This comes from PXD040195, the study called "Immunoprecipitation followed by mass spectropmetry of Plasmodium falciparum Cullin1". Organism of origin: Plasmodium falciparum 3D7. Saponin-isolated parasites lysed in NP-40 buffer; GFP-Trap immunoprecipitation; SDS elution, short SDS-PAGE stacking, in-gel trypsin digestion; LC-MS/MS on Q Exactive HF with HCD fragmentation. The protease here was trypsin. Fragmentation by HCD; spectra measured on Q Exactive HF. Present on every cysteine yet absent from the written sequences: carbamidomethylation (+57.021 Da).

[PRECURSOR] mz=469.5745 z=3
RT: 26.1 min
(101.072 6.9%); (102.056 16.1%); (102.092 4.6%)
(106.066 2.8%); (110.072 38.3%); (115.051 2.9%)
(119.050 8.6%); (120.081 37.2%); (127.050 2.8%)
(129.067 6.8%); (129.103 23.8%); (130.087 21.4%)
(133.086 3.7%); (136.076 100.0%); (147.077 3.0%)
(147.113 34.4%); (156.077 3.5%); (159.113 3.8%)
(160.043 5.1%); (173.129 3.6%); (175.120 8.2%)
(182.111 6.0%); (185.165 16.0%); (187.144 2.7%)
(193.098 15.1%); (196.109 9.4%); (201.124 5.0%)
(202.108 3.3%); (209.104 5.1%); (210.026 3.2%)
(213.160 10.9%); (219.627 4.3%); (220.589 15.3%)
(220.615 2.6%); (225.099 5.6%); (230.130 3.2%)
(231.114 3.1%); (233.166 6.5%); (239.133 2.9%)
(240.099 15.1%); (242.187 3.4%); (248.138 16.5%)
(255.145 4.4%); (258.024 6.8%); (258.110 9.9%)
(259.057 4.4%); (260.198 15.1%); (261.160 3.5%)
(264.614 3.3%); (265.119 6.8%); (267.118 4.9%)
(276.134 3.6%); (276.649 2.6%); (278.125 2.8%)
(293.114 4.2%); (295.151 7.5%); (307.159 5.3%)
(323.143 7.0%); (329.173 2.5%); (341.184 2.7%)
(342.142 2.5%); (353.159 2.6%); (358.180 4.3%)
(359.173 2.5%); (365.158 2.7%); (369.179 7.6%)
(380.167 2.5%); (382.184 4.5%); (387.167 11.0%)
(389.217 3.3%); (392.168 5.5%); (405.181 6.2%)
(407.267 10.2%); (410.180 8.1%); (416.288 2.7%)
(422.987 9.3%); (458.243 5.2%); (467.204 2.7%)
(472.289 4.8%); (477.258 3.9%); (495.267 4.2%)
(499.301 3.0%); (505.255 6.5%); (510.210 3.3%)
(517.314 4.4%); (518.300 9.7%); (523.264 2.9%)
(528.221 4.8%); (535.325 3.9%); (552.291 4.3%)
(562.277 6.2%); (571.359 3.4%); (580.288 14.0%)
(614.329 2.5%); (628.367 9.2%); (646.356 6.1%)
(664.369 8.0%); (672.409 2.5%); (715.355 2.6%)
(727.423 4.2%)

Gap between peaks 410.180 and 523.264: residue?
The gap amounts to 113.084; the matching residue is leucine or isoleucine (L/I) at residue mass 113.084.

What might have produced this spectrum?
* GGAHSIGYEQFLK [confident]

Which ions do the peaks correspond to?
101.07: imm Q, 102.06: imm E, 110.07: imm H, 115.05: b2, 120.08: imm F, 129.07: internal-GA, 129.10: y1-H2O, 130.09: y1-NH3, 136.08: imm Y, 147.11: y1, 173.13: internal-SI-CO, 201.12: internal-SI, 209.10: internal-AH, 225.10: internal-HS, 233.17: internal-FL-CO, 240.10: internal-EQ-H2O, 242.19: y2-H2O, 248.14: internal-QF-CO, 258.11: internal-EQ, 260.20: y2, 261.16: internal-FL, 265.12: internal-YE-CO, 276.13: internal-QF, 293.11: internal-YE, 353.16: internal-GAHS, 382.18: a5, 387.17: internal-EQF-H2O, 389.22: internal-QFL, 392.17: b5-H2O, 405.18: internal-EQF, 407.27: y3, 410.18: b5, 495.27: a6, 505.26: b6-H2O, 517.31: y4-H2O, 518.30: y4-NH3, 523.26: b6, 535.33: y4, 552.29: a7, 562.28: b7-H2O, 580.29: b7, 646.36: y5-H2O, 664.37: y5

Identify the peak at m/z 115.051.
Identity of m/z 115.051: b2 - the first 2 residues (GG), charge 1+.